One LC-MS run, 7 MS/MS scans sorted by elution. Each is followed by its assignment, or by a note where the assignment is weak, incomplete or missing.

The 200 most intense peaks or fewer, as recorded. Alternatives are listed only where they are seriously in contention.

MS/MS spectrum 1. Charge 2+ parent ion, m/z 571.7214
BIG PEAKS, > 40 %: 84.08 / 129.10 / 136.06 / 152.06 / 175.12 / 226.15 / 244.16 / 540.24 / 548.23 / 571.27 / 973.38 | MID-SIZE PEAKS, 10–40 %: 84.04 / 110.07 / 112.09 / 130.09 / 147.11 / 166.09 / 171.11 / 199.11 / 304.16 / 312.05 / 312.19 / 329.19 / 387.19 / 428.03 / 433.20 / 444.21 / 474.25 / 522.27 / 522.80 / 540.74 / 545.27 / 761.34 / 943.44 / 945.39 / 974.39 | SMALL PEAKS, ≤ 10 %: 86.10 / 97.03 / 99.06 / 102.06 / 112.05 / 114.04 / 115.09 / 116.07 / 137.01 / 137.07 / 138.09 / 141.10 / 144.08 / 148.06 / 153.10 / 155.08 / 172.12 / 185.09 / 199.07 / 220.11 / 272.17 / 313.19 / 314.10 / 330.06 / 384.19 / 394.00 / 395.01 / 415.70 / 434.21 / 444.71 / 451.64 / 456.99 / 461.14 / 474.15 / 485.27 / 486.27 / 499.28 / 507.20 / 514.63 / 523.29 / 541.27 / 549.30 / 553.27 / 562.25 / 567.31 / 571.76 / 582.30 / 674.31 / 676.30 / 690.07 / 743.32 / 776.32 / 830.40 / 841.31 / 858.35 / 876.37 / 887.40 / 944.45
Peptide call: VS(+79.97)DSESEGPR
Confidence: probable, 85%
Other candidates: anything else (outside chance, 15%)
What each peak is: immonium E-H2O (84.04); immonium E (102.06); immonium R-NH3 (112.09); y1 (175.12); y2 (272.17); y3 (329.19); y5 (545.27); y6 (674.31); y7-H2O (743.32); y7 (761.34); y8-H2O (858.35); y8 (876.37); y9-H3PO4 (945.39)

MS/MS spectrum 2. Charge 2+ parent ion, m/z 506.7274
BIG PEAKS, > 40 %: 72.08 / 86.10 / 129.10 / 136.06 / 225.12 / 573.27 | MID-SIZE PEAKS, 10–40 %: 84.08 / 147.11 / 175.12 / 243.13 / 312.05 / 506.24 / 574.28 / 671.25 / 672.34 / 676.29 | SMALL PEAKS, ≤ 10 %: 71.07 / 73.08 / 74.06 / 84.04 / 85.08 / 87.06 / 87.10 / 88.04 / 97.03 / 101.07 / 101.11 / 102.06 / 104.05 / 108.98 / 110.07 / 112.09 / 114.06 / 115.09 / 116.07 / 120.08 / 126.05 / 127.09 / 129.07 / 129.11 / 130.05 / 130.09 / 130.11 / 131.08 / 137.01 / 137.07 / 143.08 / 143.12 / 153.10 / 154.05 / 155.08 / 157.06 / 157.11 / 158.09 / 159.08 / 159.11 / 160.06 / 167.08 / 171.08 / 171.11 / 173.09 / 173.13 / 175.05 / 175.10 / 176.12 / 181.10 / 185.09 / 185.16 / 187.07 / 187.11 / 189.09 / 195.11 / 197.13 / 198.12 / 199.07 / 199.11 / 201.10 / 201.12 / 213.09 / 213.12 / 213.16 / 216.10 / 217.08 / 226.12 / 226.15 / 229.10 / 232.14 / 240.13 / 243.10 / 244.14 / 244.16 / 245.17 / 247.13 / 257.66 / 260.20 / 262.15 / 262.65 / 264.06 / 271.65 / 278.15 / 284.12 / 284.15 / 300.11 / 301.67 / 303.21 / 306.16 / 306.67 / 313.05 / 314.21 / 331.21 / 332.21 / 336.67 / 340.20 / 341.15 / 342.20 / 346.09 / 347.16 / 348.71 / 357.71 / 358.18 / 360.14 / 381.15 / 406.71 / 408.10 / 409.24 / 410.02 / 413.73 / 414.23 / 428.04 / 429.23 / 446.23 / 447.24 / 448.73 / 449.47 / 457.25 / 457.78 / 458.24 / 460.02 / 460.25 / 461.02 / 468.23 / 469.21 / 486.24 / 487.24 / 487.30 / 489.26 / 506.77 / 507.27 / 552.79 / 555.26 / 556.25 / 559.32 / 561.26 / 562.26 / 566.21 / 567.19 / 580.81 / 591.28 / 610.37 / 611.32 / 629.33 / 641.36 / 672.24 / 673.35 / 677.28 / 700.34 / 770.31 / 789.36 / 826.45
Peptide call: (+42.01)-SLVSQNS(+79.97)R
Confidence: secure, 99%
Other candidates: none close
What each peak is: immonium V (72.08); immonium V 13C (73.08); immonium Q-NH3 (84.04); immonium L/I (86.10); immonium N (87.06); immonium L/I 13C (87.10); immonium Q (101.07); a1 (102.06); immonium R-NH3 (112.09); immonium R (129.11); b1 (130.05); y1-H2O (157.11); y1-NH3 (158.09); int. VS-CO (159.11); y1 (175.12); y1 13C (176.12); int. LV-CO (185.16); int. VS (187.11); int. LV (213.16); int. SQ (216.10); b2-H2O (225.12); b2-H2O 13C (226.12); b2 (243.13); b2 13C (244.14); a3 (314.21); y6-H3PO4^2+ (336.67); b3 (342.20); y3-H3PO4 (358.18); b4 (429.23); y4-H3PO4 (486.24); y4-H3PO4 13C (487.24); y4-H2O (566.21); y4-NH3 (567.19); y5-H3PO4 (573.27); y5-H3PO4 13C (574.28); y5 (671.25); y6-H3PO4 (672.34); y6-H3PO4 13C (673.35); y6 (770.31)

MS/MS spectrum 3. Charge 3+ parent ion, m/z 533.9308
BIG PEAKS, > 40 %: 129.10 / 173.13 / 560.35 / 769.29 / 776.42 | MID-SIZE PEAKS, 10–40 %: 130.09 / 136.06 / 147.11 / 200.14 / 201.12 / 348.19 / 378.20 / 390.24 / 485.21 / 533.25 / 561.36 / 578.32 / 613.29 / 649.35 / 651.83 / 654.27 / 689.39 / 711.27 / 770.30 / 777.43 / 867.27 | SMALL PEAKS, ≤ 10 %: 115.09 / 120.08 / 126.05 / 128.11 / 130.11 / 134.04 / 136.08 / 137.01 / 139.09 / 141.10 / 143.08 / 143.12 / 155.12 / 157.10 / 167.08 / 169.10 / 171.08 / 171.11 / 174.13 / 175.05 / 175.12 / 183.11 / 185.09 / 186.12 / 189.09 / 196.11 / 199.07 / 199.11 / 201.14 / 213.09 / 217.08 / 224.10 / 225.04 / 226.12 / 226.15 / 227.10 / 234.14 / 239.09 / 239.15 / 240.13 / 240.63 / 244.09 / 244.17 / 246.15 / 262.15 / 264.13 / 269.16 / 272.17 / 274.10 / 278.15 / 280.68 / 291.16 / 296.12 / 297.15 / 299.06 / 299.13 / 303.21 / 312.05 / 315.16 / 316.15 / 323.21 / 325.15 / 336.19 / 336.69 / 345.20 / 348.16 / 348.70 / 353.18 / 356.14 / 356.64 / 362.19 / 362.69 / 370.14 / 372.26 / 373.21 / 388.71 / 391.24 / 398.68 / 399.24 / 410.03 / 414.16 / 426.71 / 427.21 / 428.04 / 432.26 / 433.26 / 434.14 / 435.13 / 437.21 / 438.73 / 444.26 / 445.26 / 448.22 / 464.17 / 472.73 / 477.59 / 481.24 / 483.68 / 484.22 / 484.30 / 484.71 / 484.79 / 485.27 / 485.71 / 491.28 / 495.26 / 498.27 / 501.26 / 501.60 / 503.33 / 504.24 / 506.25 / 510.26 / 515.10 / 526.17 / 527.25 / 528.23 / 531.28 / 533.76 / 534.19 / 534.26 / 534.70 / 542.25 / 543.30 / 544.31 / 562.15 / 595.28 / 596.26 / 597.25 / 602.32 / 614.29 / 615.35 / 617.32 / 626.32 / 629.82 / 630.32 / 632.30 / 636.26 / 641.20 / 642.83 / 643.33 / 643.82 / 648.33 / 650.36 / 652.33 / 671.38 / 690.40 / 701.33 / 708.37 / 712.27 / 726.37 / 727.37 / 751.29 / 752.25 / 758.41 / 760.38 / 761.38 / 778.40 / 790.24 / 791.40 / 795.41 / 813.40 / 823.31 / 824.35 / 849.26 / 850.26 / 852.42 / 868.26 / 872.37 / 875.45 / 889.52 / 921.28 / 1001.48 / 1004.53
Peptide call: AKS(+79.97)TQDLSEGISRK
Confidence: probable, 85%
Other candidates: AKST(+79.97)QDLSEGISRK (outside chance, 15%)
What each peak is under the best match: y1-H2O (129.10); y1-NH3 (130.09); y1-H2O 13C (130.11); y1 (147.11); b2-NH3 (183.11); b2 (200.14); b2 13C (201.14); b3-H3PO4 (269.16); int. SEG (274.10); y5^2+ (280.68); y2 (303.21); int. DLS (316.15); y6-H2O^2+ (336.19); y6-H2O^2+ 13C (336.69); y6^2+ (345.20); b6^2+ (356.14); b6^2+ 13C (356.64); y7^2+ (388.71); y3 (390.24); y3 13C (391.24); b5-H3PO4 (498.27); p-H3PO4^3+ (501.26); p-H3PO4^3+ 13C (501.60); y4 (503.33); y5 (560.35); b11-NH3^2+ (597.25); b6-H3PO4 (613.29); b6-H3PO4 13C (614.29); y11^2+ (617.32); y12-H3PO4^2+ (651.83); y12-H3PO4^2+ 13C (652.33); y6-H2O (671.38); y6 (689.39); y6 13C (690.40); b6 (711.27); b6 13C (712.27); b7-H3PO4 (726.37); b7-H3PO4 13C (727.37); y7-H2O (758.41); y7 (776.42); y7 13C (777.43); b8-H3PO4 (813.40); b7 (824.35); y9 (1004.53)

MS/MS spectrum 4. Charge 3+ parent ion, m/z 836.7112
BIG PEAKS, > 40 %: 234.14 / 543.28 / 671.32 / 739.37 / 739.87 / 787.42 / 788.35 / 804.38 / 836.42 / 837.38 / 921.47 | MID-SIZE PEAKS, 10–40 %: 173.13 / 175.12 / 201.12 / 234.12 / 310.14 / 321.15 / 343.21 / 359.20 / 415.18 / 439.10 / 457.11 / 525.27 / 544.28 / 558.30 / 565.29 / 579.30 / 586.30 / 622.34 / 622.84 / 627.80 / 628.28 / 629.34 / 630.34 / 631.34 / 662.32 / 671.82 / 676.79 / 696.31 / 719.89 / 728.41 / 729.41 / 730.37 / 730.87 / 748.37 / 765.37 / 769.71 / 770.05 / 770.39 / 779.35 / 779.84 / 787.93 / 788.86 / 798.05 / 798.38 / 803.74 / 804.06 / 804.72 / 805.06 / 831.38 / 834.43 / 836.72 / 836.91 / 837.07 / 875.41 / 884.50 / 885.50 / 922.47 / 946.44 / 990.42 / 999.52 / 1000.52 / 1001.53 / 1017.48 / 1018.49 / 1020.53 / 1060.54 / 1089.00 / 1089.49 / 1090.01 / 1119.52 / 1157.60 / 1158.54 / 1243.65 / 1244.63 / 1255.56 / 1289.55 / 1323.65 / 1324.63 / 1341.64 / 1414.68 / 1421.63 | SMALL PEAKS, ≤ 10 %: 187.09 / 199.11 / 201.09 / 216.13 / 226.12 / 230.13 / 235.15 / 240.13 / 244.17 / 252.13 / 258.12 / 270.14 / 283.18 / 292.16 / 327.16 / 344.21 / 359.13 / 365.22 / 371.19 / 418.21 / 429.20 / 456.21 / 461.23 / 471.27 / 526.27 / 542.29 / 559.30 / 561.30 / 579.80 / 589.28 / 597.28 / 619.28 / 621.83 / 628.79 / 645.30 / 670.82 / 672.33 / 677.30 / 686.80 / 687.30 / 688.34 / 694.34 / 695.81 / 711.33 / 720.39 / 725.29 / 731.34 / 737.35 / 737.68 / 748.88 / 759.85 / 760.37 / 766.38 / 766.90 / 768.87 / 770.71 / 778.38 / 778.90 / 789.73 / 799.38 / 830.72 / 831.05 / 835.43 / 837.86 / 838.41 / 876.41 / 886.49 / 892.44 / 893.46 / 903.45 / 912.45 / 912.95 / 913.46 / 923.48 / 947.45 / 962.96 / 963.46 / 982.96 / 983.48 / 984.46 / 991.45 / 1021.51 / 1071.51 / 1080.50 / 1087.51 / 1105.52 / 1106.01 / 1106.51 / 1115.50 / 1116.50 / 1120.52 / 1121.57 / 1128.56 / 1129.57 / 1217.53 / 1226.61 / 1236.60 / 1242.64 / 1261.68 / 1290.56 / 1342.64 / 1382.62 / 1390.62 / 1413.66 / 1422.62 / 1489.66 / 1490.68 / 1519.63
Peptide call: SLS(+79.97)TDTSRQESDTVSYKPPDSK
Confidence: favoured, 80%
Other candidates: SLST(+79.97)DTSRQESDTVSYKPPDSK (outside chance, 15%)
What each peak is under the best match: a2 (173.13); b2 (201.12); y2-H2O (216.13); y2 (234.14); y2 13C (235.15); b3-H3PO4 (270.14); int. PPD (310.14); b4-H3PO4 (371.19); y4-NH3 (429.20); y8^2+ (461.23); y5-H2O (525.27); y5 (543.28); y5 13C (544.28); y10^2+ (561.30); y12^2+ (662.32); b13-H3PO4^2+ (695.81); b13-H3PO4^2+ 13C (696.31); p-H3PO4^3+ (804.06); p-H3PO4^3+ 13C (804.38); p-H3PO4^3+ 13C2 (804.72); y7 (834.43); y7 13C (835.43); y8-H2O (903.45); y16^2+ (912.45); y16^2+ 13C (912.95); y16^2+ 13C2 (913.46); y8 (921.47); y8 13C (922.47); y8 13C2 (923.48); y17^2+ (962.96); y17^2+ 13C (963.46); b18-H3PO4^2+ (982.96); y9 (1020.53); b10-H3PO4 (1087.51); b20-H3PO4^2+ (1089.00); b20-H3PO4^2+ 13C (1089.49); y20-H3PO4^2+ (1105.52); y20-H3PO4^2+ 13C (1106.01); y20-H3PO4^2+ 13C2 (1106.51); y10 (1121.57); y11 (1236.60); b12-H3PO4 (1289.55); y12 (1323.65); b14-H3PO4 (1489.66)
Probably mixed in: AWGNNQDGVVASQPAR/2 at m/z 835.41, with y1 (175.12); b2 (258.12); y3 (343.21); y4 (471.27); y5 (558.30); y6 (629.34); y10 (999.52)

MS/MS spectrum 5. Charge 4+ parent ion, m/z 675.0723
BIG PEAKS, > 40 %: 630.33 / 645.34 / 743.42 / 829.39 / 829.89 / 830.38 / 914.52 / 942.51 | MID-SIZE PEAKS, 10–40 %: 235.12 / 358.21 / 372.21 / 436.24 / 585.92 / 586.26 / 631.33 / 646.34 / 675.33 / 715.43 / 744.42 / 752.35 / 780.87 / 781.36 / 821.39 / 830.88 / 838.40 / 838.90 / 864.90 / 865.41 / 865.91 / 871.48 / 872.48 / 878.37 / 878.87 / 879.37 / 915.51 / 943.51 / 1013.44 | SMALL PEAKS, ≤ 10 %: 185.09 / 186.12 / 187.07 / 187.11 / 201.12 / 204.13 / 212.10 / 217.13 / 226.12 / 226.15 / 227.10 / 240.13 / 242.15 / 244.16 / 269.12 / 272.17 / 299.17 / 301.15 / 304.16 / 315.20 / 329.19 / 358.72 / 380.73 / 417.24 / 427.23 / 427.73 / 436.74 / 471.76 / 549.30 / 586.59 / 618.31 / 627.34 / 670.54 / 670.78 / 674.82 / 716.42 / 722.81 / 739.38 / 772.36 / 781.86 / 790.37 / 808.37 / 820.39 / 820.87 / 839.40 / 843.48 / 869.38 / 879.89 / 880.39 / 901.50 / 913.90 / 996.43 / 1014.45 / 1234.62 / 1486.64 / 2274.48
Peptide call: TARPFGIQAPGGTSQMERS(+79.97)PMLER
Confidence: favoured, 65%
Other candidates: TARPFGIQAPGGTS(+79.97)QMERSPMLER (outside chance, 15%); TARPFGIQAPGGT(+79.97)SQMERSPMLER (outside chance, 10%)
What each peak is under the best match: int. PGG (212.10); int. APG (226.12); int. IQ (242.15); int. GIQ (299.17); y2 (304.16); b3 (329.19); b7^2+ (372.21); y3 (417.24); b8-H2O^2+ (427.23); b8-NH3^2+ (427.73); b8^2+ (436.24); b8^2+ 13C (436.74); b9^2+ (471.76); y15^3+ (585.92); y15^3+ 13C (586.26); y15^3+ 13C2 (586.59); b6 (630.33); b6 13C (631.33); y5 (645.34); y5 13C (646.34); a7 (715.43); b7 (743.42); b7 13C (744.42); y13-H3PO4^2+ (752.35); y14-H3PO4^2+ (780.87); y14-H3PO4^2+ 13C (781.36); y14-H3PO4^2+ 13C2 (781.86); y21^3+ (790.37); y15-H3PO4^2+ (829.39); y15-H3PO4^2+ 13C (829.89); a8 (843.48); y16-H3PO4^2+ (864.90); b17^2+ (865.41); b17^2+ 13C (865.91); y15-H2O^2+ (869.38); b8 (871.48); b8 13C (872.48); y15^2+ (878.37); y15^2+ 13C (878.87); y15^2+ 13C2 (879.37); y16^2+ (913.90); a9 (914.52); a9 13C (915.51); b9 (942.51); b9 13C (943.51)

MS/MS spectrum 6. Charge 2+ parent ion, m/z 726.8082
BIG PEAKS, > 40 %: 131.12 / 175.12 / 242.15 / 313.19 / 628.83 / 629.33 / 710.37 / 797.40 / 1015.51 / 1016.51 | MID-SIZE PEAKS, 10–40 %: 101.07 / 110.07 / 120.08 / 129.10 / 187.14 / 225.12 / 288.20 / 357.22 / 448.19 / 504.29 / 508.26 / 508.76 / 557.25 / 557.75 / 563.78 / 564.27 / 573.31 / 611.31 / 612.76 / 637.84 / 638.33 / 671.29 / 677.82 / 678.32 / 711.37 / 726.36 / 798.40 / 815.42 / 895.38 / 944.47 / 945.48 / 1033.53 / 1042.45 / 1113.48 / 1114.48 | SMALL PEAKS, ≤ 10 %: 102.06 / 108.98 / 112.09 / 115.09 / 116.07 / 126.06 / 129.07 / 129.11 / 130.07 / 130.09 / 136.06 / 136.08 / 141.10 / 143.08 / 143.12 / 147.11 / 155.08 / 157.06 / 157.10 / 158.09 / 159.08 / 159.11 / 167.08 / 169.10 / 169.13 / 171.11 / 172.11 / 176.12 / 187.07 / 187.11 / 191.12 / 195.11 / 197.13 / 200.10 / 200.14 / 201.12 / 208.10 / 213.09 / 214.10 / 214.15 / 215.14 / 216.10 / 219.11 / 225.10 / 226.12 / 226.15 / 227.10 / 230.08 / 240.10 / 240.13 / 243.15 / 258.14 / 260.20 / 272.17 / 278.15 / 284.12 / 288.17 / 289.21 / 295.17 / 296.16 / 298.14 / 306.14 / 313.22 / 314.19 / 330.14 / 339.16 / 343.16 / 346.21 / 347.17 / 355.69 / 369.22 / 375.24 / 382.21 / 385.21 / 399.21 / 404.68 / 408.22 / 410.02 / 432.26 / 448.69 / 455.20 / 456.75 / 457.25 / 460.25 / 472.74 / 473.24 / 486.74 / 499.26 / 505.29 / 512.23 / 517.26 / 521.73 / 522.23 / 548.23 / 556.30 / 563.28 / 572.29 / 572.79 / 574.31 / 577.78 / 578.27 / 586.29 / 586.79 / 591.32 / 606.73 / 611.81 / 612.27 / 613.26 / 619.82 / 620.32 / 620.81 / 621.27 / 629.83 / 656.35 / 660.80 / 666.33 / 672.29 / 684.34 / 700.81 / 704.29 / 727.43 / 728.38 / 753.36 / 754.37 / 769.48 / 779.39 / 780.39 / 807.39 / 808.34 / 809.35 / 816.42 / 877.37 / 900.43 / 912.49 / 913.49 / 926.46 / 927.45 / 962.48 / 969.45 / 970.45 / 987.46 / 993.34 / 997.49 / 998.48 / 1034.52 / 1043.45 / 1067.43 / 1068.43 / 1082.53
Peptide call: LQAFSHS(+79.97)FS(+79.97)IR
Confidence: secure, 98%
Other candidates: none close
What each peak is: immonium Q (101.07); immonium H (110.07); immonium R-NH3 (112.09); immonium F (120.08); immonium R (129.11); y1-NH3 (158.09); y1 (175.12); y1 13C (176.12); a2 (214.15); b2-NH3 (225.12); b2 (242.15); b2 13C (243.15); y2 (288.20); y2 13C (289.21); b3-H2O (295.17); b3-NH3 (296.16); int. AFS (306.14); b3 (313.19); b3 13C (314.19); int. QAF (347.17); y3-H3PO4 (357.22); y6-H3PO4^2+ (404.68); y7-H3PO4^2+ (448.19); y7-H3PO4^2+ 13C (448.69); y3 (455.20); y4-H3PO4 (504.29); y4-H3PO4 13C (505.29); y8-H3PO4^2+ (521.73); y8-H3PO4^2+ 13C (522.23); y9-H3PO4^2+ (557.25); y9-H3PO4^2+ 13C (557.75); y10-H3PO4^2+ (621.27); a6 (656.35); b6-H2O (666.33); y5-H3PO4 (671.29); y5-H3PO4 13C (672.29); p-H3PO4^2+ (677.82); p-H3PO4^2+ 13C (678.32); b6 (684.34); b7-H3PO4 (753.36); b7-H3PO4 13C (754.37); y6-H3PO4 (808.34); y6-H3PO4 13C (809.35); y7-H3PO4 (895.38); b8-H3PO4 (900.43); y8-H3PO4 (1042.45); y8-H3PO4 13C (1043.45); b9-H3PO4 (1067.43); b9-H3PO4 13C (1068.43); y9-H3PO4 (1113.48); y9-H3PO4 13C (1114.48)

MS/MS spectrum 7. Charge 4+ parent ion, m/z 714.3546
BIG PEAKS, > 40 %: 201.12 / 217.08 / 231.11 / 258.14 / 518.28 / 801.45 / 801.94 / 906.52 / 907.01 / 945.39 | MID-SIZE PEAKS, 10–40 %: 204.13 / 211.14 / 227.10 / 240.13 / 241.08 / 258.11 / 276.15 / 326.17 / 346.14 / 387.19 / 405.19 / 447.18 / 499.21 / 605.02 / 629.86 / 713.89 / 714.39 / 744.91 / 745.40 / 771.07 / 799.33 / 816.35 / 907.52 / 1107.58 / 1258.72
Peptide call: DTFT(+79.97)PSGQEPILTEKELELKLEEK
Confidence: favoured, 65%
Other candidates: DTFTPS(+79.97)GQEPILTEKELELKLEEK (outside chance, 20%); anything else (outside chance, 15%)
What each peak is under the best match: int. PI (211.14); b2 (217.08); int. EP (227.10); int. QE (258.11); y2-H2O (258.14); y2 (276.15); b3-H2O (346.14); y3-H2O (387.19); y3 (405.19); b4-H3PO4 (447.18); int. PSGQE (499.21); y4 (518.28); y10^2+ (629.86); y12^2+ (744.91); y13^2+ (801.45); y13^2+ 13C (801.94); b8-H3PO4 (816.35); y15^2+ (906.52); y15^2+ 13C (907.01); b9-H3PO4 (945.39); y10 (1258.72)

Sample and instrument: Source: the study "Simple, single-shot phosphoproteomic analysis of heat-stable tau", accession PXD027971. The study's record names Macaca mulatta and Rattus norvegicus. The sample: material: dorsolateral prefrontal cortex; time: 25.3 years of age; age group: aged; extract: heat-stable fraction, TiO2 phosphopeptide enrichment. Proteins were proteolysed with trypsin. Instrument | Q Exactive.